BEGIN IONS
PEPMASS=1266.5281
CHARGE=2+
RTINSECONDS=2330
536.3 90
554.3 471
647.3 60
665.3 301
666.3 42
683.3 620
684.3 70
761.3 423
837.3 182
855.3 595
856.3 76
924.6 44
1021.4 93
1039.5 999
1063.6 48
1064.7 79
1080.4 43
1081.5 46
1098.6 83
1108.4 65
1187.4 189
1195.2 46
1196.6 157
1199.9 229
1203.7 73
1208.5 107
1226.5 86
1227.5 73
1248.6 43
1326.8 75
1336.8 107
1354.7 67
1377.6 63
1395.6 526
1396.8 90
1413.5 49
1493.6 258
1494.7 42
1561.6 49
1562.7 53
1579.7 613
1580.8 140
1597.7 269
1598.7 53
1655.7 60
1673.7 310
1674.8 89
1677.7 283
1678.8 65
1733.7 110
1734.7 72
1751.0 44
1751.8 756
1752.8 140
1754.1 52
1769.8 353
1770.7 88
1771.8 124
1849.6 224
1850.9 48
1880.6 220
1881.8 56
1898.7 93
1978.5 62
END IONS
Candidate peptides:
1. [TMT6plex]-MREDYDS[Phospho]VEQDGDEPGPQR (high, 99%)
PTMs: a TMT 6/10/11-plex tag on the N-terminus and phosphorylation on S7 | Formula: C97[13C]4H156N28[15N]O43PS | Calculated monoisotopic mass: 2531.0475 Da | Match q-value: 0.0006 | Protein match: RNA-binding protein 8A (RBM8A, Q9Y5S9) | Taxon: Homo sapiens | Observed mass: 2531.042 Da | Residues the ladder does not order: M1-D4, S7-E9, G12-D13, P15-R19
Matched peaks:
536.3  y5-H2O
554.3  y5
665.3  y6-H2O
683.3  y6
684.3  y6 isotope
761.3  b4
837.3  y8-H2O or y15-H3PO4++
855.3  y8
856.3  y8 isotope
924.6  b5
1021.4  b6-H2O
1039.5  b6
1080.4  y10-H2O
1081.5  y10-NH3
1098.6  y10
1108.4  b7-H3PO4
1336.8  b9-H3PO4
1395.6  y13-H3PO4
1396.8  y13-H3PO4 isotope
1493.6  y13
1494.7  y13 isotope
1562.7  b10
1579.7  b11-H3PO4
1580.8  b11-H3PO4 isotope
1673.7  y15-H3PO4
1674.8  y15-H3PO4 isotope
1677.7  b11
1678.8  b11 isotope
1751.8  b13-H3PO4
1752.8  b13-H3PO4 isotope
1771.8  y15
1849.6  b13
1880.6  b14-H3PO4
1881.8  b14-H3PO4 isotope
1978.5  b14

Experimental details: Sampled organism(s): Homo sapiens. Recorded for this sample: strain: HEK293T; material: cells; extract: phosphopeptide enrichment (Fe-NTA); fraction: 1. The protease here was trypsin. MS/MS on Orbitrap Fusion Lumos, fragmentation by CID. Fragment tolerance: 0.5 m/z.